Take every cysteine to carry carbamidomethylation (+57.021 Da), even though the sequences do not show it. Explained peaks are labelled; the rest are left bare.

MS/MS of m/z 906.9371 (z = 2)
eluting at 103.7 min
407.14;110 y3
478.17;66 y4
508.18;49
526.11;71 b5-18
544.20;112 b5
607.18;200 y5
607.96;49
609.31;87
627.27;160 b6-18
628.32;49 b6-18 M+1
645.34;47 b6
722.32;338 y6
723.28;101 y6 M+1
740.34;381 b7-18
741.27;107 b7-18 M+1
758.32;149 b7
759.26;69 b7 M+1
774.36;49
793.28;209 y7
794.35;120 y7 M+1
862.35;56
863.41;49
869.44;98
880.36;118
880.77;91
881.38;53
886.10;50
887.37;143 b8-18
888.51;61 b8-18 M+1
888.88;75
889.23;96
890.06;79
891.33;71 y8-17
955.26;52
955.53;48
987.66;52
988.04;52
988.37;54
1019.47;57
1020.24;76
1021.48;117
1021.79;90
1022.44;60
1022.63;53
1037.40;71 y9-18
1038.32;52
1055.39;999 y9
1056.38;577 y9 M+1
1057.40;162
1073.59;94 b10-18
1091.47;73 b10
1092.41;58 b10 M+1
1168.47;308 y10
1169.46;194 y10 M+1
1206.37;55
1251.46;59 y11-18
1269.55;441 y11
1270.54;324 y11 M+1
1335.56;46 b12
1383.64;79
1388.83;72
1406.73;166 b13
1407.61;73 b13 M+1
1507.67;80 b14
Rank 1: TTDLLTLFDADEATMR (99%)
PTMs: none; Elemental formula: C77H125N19O29S; Monoisotopic mass: 1811.8611 Da; Precursor mass error: -0.8 ppm; Explained intensity: 74%; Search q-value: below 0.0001

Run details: Sample organism: Rhizobium cf. leguminosarum. For digestion, trypsin was used. Run on LTQ Orbitrap Elite, fragmented with CID. Fragment masses are of low resolution, good to about 0.5 m/z.